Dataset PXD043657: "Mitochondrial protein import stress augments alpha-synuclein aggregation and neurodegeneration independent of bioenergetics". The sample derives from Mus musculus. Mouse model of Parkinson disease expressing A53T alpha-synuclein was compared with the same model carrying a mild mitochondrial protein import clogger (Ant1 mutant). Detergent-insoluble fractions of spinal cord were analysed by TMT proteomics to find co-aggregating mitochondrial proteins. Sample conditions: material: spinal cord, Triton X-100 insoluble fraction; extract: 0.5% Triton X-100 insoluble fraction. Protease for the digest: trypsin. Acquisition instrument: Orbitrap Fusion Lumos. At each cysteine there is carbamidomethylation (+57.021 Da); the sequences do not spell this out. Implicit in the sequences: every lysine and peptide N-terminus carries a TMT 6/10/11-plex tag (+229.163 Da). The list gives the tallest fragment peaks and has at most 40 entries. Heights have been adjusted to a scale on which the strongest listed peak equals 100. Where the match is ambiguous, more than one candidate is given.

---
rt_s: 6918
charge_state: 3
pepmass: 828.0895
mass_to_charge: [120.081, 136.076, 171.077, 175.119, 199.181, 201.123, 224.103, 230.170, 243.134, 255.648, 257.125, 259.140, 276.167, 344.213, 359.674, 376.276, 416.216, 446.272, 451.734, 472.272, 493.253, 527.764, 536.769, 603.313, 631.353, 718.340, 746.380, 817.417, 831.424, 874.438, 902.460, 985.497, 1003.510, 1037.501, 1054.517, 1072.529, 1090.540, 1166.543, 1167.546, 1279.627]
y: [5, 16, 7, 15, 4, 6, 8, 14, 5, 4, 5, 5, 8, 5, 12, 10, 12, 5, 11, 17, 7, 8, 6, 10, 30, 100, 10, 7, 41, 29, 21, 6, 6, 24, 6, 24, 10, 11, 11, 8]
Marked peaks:
175.12  y1
276.17  y2
446.27  y4
631.35  y6
746.38  y7
817.42  y8
874.44  y9
1037.50  y10
1166.54  y11
1279.63  y12
344.21  b1
472.27  b2
603.31  b3
718.34  b4
831.42  b5
902.46  b6
1003.51  b7
1090.54  b8
259.14  y2-NH3
985.50  b7-H2O
1072.53  b8-H2O
201.12  internal SL
243.13  internal LE
257.13  internal ANA
136.08  immonium Y
230.17  whole tag
1167.55  y11 13C
Top candidate: NQMDIATSLLEYGADANAVTR (confidence 0.99)
PTMs: only the fixed ones
Calculated mass: 2481.2372 Da
Source protein: Ankyrin-3 (Ank3, G5E8K5)
Location: 625-645
Organism: Mus musculus
Measured neutral mass: 2481.247 Da
Residues the ladder does not order: A16-N17, A18-V19